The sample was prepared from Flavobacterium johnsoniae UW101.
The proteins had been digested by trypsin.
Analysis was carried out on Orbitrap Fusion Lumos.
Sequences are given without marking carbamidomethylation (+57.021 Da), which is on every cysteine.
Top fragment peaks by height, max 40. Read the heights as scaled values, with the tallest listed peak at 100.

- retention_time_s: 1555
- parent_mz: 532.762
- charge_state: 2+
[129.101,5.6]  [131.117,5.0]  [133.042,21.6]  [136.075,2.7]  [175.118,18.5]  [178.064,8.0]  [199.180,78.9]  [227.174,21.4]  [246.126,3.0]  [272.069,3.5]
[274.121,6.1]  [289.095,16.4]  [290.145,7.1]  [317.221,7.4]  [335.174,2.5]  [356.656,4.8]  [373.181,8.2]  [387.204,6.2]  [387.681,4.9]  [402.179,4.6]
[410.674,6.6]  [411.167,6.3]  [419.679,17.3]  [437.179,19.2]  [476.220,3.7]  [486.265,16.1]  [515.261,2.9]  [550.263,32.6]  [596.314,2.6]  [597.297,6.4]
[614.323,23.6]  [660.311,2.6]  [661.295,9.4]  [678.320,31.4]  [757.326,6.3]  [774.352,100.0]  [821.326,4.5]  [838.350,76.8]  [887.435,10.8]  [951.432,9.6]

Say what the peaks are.
175.118 y(1); 290.145 y(2); 437.179 y(3); 550.263 y(4); 678.320 y(5); 838.350 y(6); 419.679 y(6)^2; 951.432 y(7); 476.220 y(7)^2; 227.174 b(2); 387.204 b(3); 515.261 b(4); 373.181 y(3)-CH4SO; 486.265 y(4)-CH4SO; 614.323 y(5)-CH4SO; 660.311 y(5)-H2O; 661.295 y(5)-NH3; 774.352 y(6)-CH4SO; 821.326 y(6)-NH3; 387.681 y(6)-CH4SO^2; 410.674 y(6)-H2O^2; 411.167 y(6)-NH3^2; 887.435 y(7)-CH4SO; 199.180 a(2); 246.126 LC-CO internal; 274.121 LC internal; 289.095 CQ internal; 402.179 LCQ internal; 133.042 C(cam) immonium

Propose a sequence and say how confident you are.
LLCQIM(ox)DR (almost certain, 99%)

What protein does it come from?
dTDP-glucose 4,6-dehydratase (Fjoh_0354, A5FN32), residues 261 to 268.

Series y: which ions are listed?
y1, y2, y3, y4, y5, y6 and y7.

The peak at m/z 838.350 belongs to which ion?
The ion y(6) gives the peak at m/z 838.350; it corresponds to the last 6 residues (CQIMDR), charge 1+.

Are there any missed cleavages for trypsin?
There are none.